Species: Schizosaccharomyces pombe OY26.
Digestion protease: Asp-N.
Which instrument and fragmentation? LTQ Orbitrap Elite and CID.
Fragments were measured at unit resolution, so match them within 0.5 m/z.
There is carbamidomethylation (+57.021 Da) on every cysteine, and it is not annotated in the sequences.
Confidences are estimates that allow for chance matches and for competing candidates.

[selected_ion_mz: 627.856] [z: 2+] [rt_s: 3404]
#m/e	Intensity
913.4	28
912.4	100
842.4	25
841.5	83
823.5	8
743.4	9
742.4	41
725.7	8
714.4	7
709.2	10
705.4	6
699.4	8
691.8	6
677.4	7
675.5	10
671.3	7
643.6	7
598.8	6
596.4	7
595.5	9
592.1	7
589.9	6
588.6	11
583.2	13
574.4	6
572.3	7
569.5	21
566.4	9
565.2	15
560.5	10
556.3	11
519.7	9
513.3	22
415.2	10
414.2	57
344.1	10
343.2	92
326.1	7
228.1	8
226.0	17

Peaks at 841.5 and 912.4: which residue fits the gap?
For a gap of 70.9, the match is alanine (A), with residue mass 71.0.

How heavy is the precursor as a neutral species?
1253.697 Da, obtained as 2 × (m/z − 1.00728).

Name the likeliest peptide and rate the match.
  VAKQESVVAPQV [99%]

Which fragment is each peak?
228.1 = y2-H2O, 326.1 = y3-NH3, 343.2 = y3, 414.2 = y4, 415.2 = y4 M+1, 513.3 = y5, 556.3 = b5, 569.5 = b11^2 or y11-H2O^2, 699.4 = y7, 714.4 = a7, 742.4 = b7, 743.4 = b7 M+1, 823.5 = b8-H2O, 841.5 = b8, 842.4 = b8 M+1, 912.4 = b9, 913.4 = b9 M+1

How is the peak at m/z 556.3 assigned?
The signal at m/z 556.3 corresponds to b5, namely the first 5 residues (VAKQE), charge 1+.

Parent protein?
ER protein translocation subcomplex subunit sec67 (sec67, O14085), residues 2 to 13.

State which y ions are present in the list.
y3, y4, y5 and y7.